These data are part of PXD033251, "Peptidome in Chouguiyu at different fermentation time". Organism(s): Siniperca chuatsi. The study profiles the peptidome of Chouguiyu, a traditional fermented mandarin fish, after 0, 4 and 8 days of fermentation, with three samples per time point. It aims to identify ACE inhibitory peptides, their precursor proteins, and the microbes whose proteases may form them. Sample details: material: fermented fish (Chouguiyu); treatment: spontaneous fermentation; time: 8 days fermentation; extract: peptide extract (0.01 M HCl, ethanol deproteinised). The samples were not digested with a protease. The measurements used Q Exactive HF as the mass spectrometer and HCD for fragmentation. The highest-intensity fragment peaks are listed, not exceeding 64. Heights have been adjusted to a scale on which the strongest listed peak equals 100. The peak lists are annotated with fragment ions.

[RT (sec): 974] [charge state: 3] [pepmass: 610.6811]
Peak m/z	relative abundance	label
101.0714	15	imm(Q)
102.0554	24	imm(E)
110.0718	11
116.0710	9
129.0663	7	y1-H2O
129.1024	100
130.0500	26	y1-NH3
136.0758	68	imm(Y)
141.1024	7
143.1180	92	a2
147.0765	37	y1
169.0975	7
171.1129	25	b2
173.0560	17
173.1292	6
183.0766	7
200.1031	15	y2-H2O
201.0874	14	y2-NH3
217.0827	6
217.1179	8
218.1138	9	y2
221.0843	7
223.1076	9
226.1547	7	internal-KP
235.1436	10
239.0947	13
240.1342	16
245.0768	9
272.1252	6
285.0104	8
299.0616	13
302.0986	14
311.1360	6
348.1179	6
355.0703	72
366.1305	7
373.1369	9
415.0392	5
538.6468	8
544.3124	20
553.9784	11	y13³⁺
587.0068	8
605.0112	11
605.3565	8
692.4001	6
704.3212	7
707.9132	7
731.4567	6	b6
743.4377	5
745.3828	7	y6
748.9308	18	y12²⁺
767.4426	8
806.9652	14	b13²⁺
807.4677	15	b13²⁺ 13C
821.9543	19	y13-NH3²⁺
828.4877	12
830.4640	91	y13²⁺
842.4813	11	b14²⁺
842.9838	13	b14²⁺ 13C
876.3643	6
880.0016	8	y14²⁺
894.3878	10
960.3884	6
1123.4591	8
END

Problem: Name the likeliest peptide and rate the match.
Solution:
  AVYLRKPEKERIEAQ	0.99